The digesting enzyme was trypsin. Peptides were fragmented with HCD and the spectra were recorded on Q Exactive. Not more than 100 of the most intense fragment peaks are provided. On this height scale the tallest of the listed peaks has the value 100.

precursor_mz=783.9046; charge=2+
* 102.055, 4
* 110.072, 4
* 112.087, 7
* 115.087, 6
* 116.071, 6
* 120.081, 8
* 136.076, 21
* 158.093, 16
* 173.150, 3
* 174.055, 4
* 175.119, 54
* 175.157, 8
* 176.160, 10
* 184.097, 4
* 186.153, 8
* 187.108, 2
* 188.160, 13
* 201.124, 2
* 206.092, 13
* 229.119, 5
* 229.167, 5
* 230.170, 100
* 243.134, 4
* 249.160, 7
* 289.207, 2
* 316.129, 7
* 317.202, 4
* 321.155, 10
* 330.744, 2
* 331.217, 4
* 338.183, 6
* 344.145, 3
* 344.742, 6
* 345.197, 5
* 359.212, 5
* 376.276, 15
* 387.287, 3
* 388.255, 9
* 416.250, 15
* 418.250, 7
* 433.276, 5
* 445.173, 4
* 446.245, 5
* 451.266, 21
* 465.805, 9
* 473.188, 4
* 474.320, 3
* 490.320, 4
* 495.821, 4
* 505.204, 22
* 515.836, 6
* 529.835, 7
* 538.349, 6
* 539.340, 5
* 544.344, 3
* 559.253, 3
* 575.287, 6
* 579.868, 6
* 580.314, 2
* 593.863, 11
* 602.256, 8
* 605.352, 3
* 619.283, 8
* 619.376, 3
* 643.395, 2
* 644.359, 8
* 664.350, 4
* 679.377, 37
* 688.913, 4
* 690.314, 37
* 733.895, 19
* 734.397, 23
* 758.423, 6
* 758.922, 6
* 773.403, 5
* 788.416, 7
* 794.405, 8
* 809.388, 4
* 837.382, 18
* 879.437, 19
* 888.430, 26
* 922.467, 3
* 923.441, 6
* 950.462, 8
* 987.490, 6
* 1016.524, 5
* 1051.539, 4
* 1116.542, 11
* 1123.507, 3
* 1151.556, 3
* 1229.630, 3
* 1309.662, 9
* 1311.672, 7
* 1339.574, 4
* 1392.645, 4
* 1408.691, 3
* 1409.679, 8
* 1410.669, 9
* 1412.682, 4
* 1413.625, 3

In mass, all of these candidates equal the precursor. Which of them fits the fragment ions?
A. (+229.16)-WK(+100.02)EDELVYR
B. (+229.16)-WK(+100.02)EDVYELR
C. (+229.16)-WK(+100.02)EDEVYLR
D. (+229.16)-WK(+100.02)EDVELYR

(+229.16)-WK(+100.02)EDVELYR, labeled D.

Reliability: strong
Assigned peaks:
| m/z | ion |
|---|---|
| 230.170 | cleaved tag |
| 175.119 | y(1) |
| 679.377 | y(5) |
| 888.430 | b(4) |
| 136.076 | imm(Y) |
| 451.266 | y(3) |
| 158.093 | y(1)-17 |
| 416.250 | b(1) |
| 1116.542 | b(6) |
| 321.155 | y(2)-17 |
| 388.255 | a(1) |
| 794.405 | y(6) |
| 644.359 | b(2) |
| 112.087 | imm(R-17) |
| 987.490 | b(5) |
| 923.441 | y(7) |
| 338.183 | y(2) |
| 773.403 | b(3) |
| 102.055 | imm(E) |
| 473.188 | internal-K(+100.02)ED |
| 1229.630 | b(7) |
| 1151.556 | y(8) |
| 344.145 | internal-EDV |
| 580.314 | y(4) |